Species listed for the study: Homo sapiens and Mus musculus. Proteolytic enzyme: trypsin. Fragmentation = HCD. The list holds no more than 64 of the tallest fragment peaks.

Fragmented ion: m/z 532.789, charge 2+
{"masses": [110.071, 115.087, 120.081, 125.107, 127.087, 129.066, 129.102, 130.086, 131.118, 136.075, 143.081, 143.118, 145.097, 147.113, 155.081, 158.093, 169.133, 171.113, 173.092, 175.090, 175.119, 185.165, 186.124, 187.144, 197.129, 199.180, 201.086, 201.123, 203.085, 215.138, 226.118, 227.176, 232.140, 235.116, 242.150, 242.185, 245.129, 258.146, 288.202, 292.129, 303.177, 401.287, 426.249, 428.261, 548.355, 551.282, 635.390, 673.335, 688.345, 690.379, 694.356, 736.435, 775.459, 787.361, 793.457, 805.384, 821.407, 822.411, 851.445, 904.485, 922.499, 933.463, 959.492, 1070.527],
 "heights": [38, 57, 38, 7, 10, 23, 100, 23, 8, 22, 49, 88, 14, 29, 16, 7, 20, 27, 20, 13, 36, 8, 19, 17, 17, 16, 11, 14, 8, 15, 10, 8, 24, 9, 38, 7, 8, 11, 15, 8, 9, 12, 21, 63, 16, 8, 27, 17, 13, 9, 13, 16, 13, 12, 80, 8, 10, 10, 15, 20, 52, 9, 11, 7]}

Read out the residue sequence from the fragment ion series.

Precursor m/z 532.789, charge 2+, neutral mass 1063.563 Da.

The y-ion series, read from the C-terminus, with a start of 19.018 (water plus a proton):
y1 175.119: +156.101 = R
y2 288.202: +113.083 = L/I
y3 401.287: +113.085 = L/I
y4 548.355: +147.068 = F
y5 635.390: +87.035 = S
y6 736.435: +101.045 = T
y7 793.457: +57.022 = G
y8 922.499: +129.042 = E
Last y ion to whole peptide (MH+): 142.07 = perhaps A + A

Combined: [gap 142.07]EGTSFLLR. These steps give only the mass of each gap. Read L as L or I.

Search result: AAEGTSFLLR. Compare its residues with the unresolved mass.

AA weighs 142.074, for the gap of 142.07.
Whole peptide: calculated 1063.566 Da, measured 1063.563.

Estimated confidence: secure, 99%
What each peak is: a2 at 115.087 | F immonium at 120.081 | b2 at 143.081 | y1-NH3 at 158.093 | y1 at 175.119 | y2 at 288.202 | y3 at 401.287 | y4 at 548.355 | y5 at 635.390 | y6 at 736.435 | y7 at 793.457 | y8-H2O at 904.485 | y8 at 922.499